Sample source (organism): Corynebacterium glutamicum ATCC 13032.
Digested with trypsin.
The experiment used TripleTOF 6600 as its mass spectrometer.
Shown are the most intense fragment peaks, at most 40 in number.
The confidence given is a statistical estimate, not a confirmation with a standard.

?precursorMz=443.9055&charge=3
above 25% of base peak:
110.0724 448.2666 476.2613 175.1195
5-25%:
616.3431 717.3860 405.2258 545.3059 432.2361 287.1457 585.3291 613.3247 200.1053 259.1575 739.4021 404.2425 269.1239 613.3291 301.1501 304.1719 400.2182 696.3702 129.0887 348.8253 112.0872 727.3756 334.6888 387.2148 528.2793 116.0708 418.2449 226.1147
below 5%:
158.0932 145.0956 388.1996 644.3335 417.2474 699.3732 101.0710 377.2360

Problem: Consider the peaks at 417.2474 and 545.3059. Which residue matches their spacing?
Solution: Difference 128.0585, in line with glutamine (Q) (residue mass 128.0586).

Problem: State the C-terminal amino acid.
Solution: Arginine, written R.

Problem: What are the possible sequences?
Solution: RFTAHTAQIER (confidence 0.99)

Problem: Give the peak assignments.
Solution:
| m/z | ion |
|---|---|
| 175.1195 | y1+ |
| 417.2474 | y3+ |
| 545.3059 | y4+ |
| 616.3431 | y5+ |
| 717.3860 | y6+ |
| 405.2258 | b3+ |
| 476.2613 | b4+ |
| 613.3247 | b5+ |
| 158.0932 | y1-NH3+ |
| 400.2182 | y3-NH3+ |
| 528.2793 | y4-NH3+ |
| 387.2148 | b3-H2O+ |
| 388.1996 | b3-NH3+ |
| 448.2666 | a4+ |
| 585.3291 | a5+ |
| 200.1053 | internal AQ |
| 301.1501 | internal TAQ |
| 101.0710 | Imm-Q |
| 110.0724 | Imm-H |
| 112.0872 | Imm-R-NH3 |

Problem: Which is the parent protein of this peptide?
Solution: Small ribosomal subunit protein bS1 (Cgl1359, Q8NQR5), residues 422 to 432.